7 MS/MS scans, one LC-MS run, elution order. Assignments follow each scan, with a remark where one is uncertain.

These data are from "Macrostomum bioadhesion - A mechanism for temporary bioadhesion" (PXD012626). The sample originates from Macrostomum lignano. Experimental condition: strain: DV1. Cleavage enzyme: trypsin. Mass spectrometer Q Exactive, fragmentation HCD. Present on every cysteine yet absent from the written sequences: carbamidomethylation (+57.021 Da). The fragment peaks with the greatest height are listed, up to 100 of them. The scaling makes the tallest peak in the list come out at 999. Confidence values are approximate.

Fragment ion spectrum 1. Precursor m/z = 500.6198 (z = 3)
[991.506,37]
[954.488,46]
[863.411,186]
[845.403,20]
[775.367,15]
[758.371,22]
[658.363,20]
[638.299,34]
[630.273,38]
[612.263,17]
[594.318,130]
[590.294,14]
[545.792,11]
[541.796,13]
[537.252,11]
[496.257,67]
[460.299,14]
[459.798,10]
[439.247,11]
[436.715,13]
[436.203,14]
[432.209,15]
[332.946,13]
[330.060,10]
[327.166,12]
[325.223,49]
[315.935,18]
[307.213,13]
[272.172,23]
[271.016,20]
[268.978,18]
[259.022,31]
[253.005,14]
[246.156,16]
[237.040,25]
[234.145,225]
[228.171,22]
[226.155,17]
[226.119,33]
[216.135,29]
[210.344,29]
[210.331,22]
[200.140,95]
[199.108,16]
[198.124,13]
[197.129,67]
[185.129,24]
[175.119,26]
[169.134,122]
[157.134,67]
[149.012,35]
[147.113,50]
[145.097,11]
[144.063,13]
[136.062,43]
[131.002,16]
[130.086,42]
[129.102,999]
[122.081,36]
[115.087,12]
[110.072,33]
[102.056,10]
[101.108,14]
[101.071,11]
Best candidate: LAKPVKPQTTSDSK, 75%
Annotation: {"imm Q": 101.07, "imm K": 101.11, "y(1)-H2O": 129.10, "y(1)-NH3": 130.09, "y(1)": 147.11, "a(2)": 157.13, "b(2)": 185.13, "b(4)-NH3++": 197.13, "y(2)-H2O": 216.14, "y(2)": 234.15, "int. KPV": 325.22, "int. PQT": 327.17, "y(8)++": 432.21, "y(4)": 436.20, "y(12)+++": 439.25, "y(9)++": 496.26, "y(5)": 537.25, "y(10)++": 545.79, "y(11)++": 594.32, "int. PQTTSD": 630.27, "y(6)": 638.30, "y(12)++": 658.36, "y(8)-H2O": 845.40, "y(8)": 863.41, "y(9)": 991.51}

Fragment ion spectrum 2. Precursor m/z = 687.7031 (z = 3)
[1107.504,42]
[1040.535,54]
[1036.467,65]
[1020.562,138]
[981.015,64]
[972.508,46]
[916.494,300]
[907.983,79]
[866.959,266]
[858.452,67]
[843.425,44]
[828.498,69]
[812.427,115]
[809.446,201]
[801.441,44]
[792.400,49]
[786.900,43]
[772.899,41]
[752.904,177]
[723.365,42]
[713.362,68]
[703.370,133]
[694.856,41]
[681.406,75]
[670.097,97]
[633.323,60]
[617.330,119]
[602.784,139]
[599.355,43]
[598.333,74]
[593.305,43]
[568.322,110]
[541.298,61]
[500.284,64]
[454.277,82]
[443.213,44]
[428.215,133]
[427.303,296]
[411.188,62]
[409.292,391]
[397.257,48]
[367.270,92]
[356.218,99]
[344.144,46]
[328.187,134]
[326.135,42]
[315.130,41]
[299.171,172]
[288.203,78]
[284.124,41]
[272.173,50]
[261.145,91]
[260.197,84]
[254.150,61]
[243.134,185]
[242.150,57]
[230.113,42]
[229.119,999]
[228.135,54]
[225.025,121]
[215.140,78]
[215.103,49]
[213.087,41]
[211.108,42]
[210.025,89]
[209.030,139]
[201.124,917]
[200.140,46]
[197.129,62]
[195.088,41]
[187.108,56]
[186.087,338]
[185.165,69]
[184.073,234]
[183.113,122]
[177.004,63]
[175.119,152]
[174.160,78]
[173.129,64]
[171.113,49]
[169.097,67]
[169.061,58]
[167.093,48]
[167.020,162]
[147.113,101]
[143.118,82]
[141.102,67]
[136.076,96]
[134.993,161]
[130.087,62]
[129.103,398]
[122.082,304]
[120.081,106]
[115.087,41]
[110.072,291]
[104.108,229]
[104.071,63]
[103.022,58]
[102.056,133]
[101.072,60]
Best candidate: VEVDLVNRDPNQLNGHLK selected as M+1, 99%
Chemical formula: C88H146N28O29; Order taken from the database: N7-D9, P10-Q12
Annotation: {"imm Q": 101.07, "imm E": 102.06, "imm H": 110.07, "y(1)-H2O": 129.10, "y(1)-NH3": 130.09, "y(1)": 147.11, "a(2)": 201.12, "b(2)-H2O": 211.11, "b(2)": 229.12, "y(2)": 260.20, "int. EVD-H2O": 326.14, "b(3)": 328.19, "int. EVD": 344.14, "y(3)": 397.26, "b(4)": 443.21, "y(4)": 454.28, "y(5)": 568.32, "y(6)": 681.41, "y(12)-NH3++": 694.86, "y(12)++": 703.37, "y(13)++": 752.90, "y(14)++": 809.45, "y(15)-NH3++": 858.45, "y(15)++": 866.96, "y(16)-NH3++": 907.98, "y(16)++": 916.49, "y(17)-NH3++": 972.51, "y(17)++": 981.02, "y(9)": 1020.56, "b(9)": 1040.54}

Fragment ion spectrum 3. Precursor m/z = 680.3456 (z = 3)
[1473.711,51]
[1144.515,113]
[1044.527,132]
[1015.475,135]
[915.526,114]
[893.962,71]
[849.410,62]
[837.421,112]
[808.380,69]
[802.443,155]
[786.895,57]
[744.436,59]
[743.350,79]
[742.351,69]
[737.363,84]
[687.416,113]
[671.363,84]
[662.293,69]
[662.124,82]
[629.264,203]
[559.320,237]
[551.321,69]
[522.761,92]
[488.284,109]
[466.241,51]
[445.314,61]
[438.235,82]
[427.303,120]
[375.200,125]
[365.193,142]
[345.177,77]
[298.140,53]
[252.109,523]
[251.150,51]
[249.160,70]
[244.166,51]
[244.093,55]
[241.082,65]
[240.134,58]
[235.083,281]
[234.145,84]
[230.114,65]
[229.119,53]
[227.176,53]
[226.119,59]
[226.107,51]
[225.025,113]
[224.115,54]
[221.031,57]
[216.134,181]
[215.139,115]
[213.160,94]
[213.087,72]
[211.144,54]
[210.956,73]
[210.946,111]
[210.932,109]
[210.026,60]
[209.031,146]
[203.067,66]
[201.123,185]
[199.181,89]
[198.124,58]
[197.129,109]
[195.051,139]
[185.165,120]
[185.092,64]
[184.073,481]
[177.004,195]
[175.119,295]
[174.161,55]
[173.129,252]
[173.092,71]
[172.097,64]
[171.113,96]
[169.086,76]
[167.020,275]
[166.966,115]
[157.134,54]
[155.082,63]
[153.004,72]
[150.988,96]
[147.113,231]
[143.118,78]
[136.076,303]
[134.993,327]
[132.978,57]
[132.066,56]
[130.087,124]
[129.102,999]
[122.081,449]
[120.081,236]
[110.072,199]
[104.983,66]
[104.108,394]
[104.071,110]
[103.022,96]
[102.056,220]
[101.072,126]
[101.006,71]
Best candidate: NHLTVADNEELDKAIAER selected as M+1, 99%
Chemical formula: C85H140N26O32; Order taken from the database: N1-H2, A6-E10, A16-E17
Annotation: {"imm E": 102.06, "imm H": 110.07, "y(1)": 175.12, "a(2)": 224.12, "b(2)-NH3": 235.08, "b(2)": 252.11, "b(3)": 365.19, "y(3)": 375.20, "b(4)": 466.24, "y(4)": 488.28, "y(5)": 559.32, "y(6)": 687.42, "y(13)++": 737.36, "y(14)++": 786.90, "y(7)": 802.44, "y(15)++": 837.42, "y(16)++": 893.96, "y(8)": 915.53, "y(13)": 1473.71}

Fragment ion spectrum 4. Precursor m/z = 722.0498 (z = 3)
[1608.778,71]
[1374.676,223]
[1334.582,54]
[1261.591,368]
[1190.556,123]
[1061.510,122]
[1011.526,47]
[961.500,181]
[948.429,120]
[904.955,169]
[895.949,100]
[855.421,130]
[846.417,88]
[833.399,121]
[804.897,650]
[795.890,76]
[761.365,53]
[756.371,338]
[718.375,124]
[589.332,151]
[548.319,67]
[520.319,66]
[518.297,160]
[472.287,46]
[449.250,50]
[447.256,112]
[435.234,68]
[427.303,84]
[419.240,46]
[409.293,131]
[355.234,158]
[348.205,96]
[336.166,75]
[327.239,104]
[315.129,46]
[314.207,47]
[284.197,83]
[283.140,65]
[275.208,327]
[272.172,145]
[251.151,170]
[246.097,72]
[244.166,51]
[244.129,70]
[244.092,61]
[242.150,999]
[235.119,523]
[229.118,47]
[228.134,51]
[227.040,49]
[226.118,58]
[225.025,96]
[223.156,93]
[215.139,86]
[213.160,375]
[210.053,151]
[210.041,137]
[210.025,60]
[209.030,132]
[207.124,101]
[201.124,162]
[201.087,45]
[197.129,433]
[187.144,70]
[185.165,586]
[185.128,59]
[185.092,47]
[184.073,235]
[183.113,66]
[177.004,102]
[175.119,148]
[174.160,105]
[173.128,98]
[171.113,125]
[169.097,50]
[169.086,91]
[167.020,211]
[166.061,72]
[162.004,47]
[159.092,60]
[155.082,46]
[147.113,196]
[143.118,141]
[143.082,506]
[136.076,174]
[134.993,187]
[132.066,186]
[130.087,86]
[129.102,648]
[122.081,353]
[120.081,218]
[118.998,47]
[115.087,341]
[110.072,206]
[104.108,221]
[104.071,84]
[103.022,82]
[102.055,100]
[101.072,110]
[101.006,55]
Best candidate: AAVIVTPHLAELDDEAAGDKK selected as M+1, 99%
Chemical formula: C94H155N25O33; Order taken from the database: G18-D19
Annotation: {"imm E": 102.06, "imm H": 110.07, "a(2)": 115.09, "y(1)-H2O": 129.10, "y(1)-NH3": 130.09, "b(2)": 143.08, "int. AV-CO": 143.12, "y(1)": 147.11, "int. AV": 171.11, "int. VT-CO": 173.13, "int. VT-H2O": 183.11, "int. LA": 185.13, "int. VI-CO": 185.17, "int. AE": 201.09, "int. VT": 201.12, "int. PH-CO": 207.12, "int. VI": 213.16, "int. HL-CO": 223.16, "int. LD": 229.12, "int. PH": 235.12, "b(3)": 242.15, "int. AGD": 244.09, "int. DK": 244.13, "int. HL": 251.15, "y(2)": 275.21, "int. AVI": 284.20, "int. IVT": 314.21, "int. AAGD": 315.13, "a(4)": 327.24, "int. TPH": 336.17, "int. PHL": 348.21, "b(4)": 355.23, "int. PHLA": 419.24, "int. VTPH": 435.23, "y(4)": 447.26, "int. TPHL": 449.25, "y(5)": 518.30, "y(6)": 589.33, "y(7)": 718.38, "y(14)++": 756.37, "y(15)-H2O++": 795.89, "y(15)++": 804.90, "y(8)": 833.40, "y(16)-H2O++": 846.42, "y(16)++": 855.42, "y(17)-H2O++": 895.95, "y(17)++": 904.96, "y(9)": 948.43, "y(18)++": 961.50, "y(10)": 1061.51, "y(11)": 1190.56, "y(12)": 1261.59, "y(13)": 1374.68, "y(15)": 1608.78}

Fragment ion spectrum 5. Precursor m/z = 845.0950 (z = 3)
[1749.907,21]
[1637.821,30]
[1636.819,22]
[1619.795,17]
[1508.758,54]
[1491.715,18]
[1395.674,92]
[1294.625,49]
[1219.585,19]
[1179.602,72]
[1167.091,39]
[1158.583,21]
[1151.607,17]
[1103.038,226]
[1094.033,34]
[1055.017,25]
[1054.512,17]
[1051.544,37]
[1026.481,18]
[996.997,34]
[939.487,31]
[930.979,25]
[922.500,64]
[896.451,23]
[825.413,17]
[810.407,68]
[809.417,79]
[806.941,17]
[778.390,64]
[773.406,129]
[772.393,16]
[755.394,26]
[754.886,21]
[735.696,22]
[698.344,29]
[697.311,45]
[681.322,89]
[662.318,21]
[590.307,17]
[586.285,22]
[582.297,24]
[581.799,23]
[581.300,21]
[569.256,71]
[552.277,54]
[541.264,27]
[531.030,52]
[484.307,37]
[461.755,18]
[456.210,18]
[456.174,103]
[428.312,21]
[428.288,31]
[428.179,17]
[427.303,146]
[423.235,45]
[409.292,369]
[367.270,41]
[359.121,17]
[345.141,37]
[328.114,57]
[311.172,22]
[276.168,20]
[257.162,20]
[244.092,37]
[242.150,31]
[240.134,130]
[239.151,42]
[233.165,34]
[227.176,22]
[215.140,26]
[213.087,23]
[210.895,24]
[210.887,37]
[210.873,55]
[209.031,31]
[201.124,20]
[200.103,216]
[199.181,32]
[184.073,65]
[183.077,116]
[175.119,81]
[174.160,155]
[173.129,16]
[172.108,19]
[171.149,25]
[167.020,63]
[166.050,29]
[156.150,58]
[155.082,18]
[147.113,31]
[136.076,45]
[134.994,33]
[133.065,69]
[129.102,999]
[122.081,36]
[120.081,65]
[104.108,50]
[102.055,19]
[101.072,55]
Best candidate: AQKPDDQLQLTDQELKEEFTR selected as M+1, 99%
Chemical formula: C108H174N30O40; Source protein: Uncharacterized protein (BOX15_Mlig007387g1, A0A267EGK1); Protein positions: 48-68; Order taken from the database: A1-Q2
Annotation: {"imm Q": 101.07, "imm E": 102.06, "imm F": 120.08, "a(2)": 172.11, "y(1)": 175.12, "b(2)-NH3": 183.08, "b(2)": 200.10, "y(2)": 276.17, "b(3)-NH3": 311.17, "int. PDD": 328.11, "int. TDQ": 345.14, "int. DDQ": 359.12, "y(3)": 423.24, "int. PDDQ": 456.17, "int. KPDD": 456.21, "y(7)++": 461.76, "y(4)": 552.28, "int. PDDQL": 569.26, "y(9)-H2O++": 581.30, "y(9)-H2O++ isotope": 581.80, "y(9)-H2O++ 2nd isotope": 582.30, "y(9)++": 590.31, "y(5)": 681.32, "y(11)++": 698.34, "y(18)+++": 735.70, "y(12)++": 754.89, "y(12)++ isotope": 755.39, "y(19)+++": 778.39, "y(6)": 809.42, "y(13)-NH3++": 810.41, "b(8)": 896.45, "y(7)": 922.50, "y(15)-NH3++": 930.98, "y(15)++": 939.49, "y(16)++": 997.00, "y(8)": 1051.54, "y(17)++": 1054.51, "y(17)++ isotope": 1055.02, "y(18)-H2O++": 1094.03, "y(18)++": 1103.04, "y(19)-NH3++": 1158.58, "y(19)++": 1167.09, "y(9)": 1179.60, "y(10)": 1294.63, "y(11)": 1395.67, "y(12)": 1508.76, "y(13)-NH3": 1619.80, "y(13)": 1636.82, "y(13) isotope": 1637.82, "y(14)": 1749.91}

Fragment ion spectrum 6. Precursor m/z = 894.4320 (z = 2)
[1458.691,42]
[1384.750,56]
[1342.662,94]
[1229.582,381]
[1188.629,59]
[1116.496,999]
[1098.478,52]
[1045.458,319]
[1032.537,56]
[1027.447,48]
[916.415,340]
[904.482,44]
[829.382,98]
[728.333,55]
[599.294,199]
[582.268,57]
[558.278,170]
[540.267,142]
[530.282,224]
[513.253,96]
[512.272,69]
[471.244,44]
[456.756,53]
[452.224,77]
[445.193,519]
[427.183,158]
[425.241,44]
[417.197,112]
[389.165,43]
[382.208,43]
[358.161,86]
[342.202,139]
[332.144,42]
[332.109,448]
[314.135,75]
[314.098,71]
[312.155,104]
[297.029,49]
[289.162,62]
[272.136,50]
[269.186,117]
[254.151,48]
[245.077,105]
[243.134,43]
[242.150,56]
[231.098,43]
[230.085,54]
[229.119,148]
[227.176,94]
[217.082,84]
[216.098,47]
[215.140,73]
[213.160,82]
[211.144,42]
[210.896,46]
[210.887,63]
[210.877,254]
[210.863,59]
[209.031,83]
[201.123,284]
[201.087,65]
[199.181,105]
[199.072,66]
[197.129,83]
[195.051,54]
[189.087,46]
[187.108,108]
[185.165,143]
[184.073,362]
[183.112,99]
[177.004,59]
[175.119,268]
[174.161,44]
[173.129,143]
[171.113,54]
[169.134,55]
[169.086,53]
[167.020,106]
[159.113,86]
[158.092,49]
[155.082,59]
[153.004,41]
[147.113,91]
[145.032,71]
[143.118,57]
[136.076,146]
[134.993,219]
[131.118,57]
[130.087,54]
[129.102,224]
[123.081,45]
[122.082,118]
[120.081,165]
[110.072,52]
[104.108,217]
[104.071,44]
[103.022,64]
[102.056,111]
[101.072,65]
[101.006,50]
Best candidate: LSEDLIAESTEFYNR selected as M+1, 99%
Chemical formula: C78H119N19O29; Order taken from the database: L1-S2, E3-D4
Annotation: {"imm E": 102.06, "imm F": 120.08, "imm Y": 136.08, "y(1)-NH3": 158.09, "a(2)": 173.13, "y(1)": 175.12, "b(2)-H2O": 183.11, "int. ST": 189.09, "int. SE-H2O": 199.07, "int. LI-CO": 199.18, "int. AE": 201.09, "b(2)": 201.12, "int. SE": 217.08, "int. LI": 227.18, "int. DL": 229.12, "int. TE": 231.10, "int. ED": 245.08, "y(2)-NH3": 272.14, "y(2)": 289.16, "b(3)-H2O": 312.16, "int. SED-H2O": 314.10, "int. SED": 332.11, "int. DLI": 342.20, "int. EDL": 358.16, "int. AEST": 389.17, "a(4)": 417.20, "b(4)-H2O": 427.18, "b(4)": 445.19, "y(3)": 452.22, "int. EDLI": 471.24, "a(5)": 530.28, "b(5)-H2O": 540.27, "b(5)": 558.28, "y(4)-NH3": 582.27, "y(4)": 599.29, "y(5)": 728.33, "y(6)": 829.38, "y(7)": 916.42, "y(8)-H2O": 1027.45, "y(8)": 1045.46, "y(9)-H2O": 1098.48, "y(9)": 1116.50, "y(10)": 1229.58, "y(11)": 1342.66}

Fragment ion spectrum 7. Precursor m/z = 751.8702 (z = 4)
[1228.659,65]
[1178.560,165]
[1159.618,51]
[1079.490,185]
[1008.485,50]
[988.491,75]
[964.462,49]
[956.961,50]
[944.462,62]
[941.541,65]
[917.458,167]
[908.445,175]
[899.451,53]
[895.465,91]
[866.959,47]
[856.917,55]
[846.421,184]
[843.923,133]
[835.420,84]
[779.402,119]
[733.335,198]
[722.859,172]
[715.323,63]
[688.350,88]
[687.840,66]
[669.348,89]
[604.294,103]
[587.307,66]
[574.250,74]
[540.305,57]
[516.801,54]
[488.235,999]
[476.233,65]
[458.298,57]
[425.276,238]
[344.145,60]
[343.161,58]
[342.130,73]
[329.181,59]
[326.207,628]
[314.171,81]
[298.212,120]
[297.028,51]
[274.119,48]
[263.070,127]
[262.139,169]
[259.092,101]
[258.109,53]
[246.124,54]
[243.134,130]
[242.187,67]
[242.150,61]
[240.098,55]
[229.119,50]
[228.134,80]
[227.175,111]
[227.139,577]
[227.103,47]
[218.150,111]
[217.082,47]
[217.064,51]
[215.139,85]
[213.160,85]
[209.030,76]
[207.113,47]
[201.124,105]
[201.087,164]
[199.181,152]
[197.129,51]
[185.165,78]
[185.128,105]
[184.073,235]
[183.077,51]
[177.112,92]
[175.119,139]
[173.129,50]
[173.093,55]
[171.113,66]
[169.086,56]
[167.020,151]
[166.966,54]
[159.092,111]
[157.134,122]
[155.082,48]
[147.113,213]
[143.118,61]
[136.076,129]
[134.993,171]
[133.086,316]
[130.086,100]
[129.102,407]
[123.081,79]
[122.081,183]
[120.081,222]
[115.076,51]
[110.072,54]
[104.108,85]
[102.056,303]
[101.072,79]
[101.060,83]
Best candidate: RLEM[Oxidation]EKEELQAALEEAEAALEQEEAK selected as M+1, 90%
Chemical formula: C125H207N33O50S; Order taken from the database: R1-A12, A16-E17
Annotation: {"imm Q": 101.07, "imm E": 102.06, "y(1)-H2O": 129.10, "y(1)-NH3": 130.09, "y(1)": 147.11, "y(2)-NH3": 201.12, "y(2)": 218.15, "y(3)-H2O": 329.18, "y(4)": 476.23, "y(5)": 604.29, "y(6)-H2O": 715.32, "b(12)++": 722.86, "y(6)": 733.34, "b(13)++": 779.40, "b(14)++": 843.92, "y(7)": 846.42, "y(8)-H2O": 899.45, "b(15)++": 908.45, "y(8)": 917.46, "y(9)": 988.49, "b(17)++": 1008.49}